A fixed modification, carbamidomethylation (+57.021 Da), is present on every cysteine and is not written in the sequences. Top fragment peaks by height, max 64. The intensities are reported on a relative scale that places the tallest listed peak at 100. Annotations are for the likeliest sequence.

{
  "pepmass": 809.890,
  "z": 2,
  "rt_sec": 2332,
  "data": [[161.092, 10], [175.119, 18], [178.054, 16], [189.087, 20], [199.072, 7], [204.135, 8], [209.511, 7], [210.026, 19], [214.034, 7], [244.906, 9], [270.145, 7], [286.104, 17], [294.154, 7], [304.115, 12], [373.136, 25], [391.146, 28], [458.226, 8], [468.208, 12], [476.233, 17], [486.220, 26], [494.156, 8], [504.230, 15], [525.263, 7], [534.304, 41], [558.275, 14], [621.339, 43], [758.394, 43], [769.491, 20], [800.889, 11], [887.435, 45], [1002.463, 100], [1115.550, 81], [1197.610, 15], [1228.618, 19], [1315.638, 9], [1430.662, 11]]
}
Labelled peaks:
* 175.119 = y1
* 534.304 = y4
* 621.339 = y5
* 758.394 = y6
* 887.435 = y7
* 1002.463 = y8
* 1115.550 = y9
* 558.275 = y9++
* 189.087 = b2
* 304.115 = b3
* 391.146 = b4
* 504.230 = b5
* 286.104 = b3-H2O
* 373.136 = b4-H2O
* 486.220 = b5-H2O
* 161.092 = a2
* 476.233 = a5
* 800.889 = parent-H2O++
Candidate: STDSLIDEHSPVYR
Certainty: 99%
Modifications: none | Formula: C69H107N19O26 | Calculated monoisotopic mass: 1617.7635 Da | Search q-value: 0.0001 | Order taken from the database: S1-T2, P11-Y13

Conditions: Peptides were produced with trypsin as the protease. The mass spectrometer used was Q Exactive, with HCD as the fragmentation method.